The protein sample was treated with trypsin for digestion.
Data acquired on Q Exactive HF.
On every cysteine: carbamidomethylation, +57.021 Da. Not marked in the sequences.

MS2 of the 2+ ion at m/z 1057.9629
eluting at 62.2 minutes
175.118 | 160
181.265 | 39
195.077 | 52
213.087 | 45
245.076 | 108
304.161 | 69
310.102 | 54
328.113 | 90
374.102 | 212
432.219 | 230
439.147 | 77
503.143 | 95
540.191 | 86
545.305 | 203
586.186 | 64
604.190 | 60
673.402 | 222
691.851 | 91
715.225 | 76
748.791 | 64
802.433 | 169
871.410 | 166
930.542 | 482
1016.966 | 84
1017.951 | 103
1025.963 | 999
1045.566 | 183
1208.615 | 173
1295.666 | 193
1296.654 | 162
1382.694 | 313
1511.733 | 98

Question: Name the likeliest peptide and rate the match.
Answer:
1) [Gln->pyro-Glu]-QM[Oxidation]EETDSSYDKEKLQER - 99%

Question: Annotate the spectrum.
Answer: y1+ +R 175.118, y2+ +E 304.161, y3+ +Q 432.219, y4+ +L 545.305, y5+ +K 673.402, y6+ +E 802.433, y7+ +K 930.542, y8+ +D 1045.566, y9+ +Y 1208.615, y10+ +S 1295.666, y11+ +S 1382.694, y11++ 691.851, b2-CH4SO+ 195.077, b6-H2O+ 715.225, precursor-CH4SO++ 1025.963

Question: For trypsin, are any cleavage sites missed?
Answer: 2, C-terminal to K11 and K13.

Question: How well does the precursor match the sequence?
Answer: +0.1 ppm, based on a calculated m/z of 1057.9628.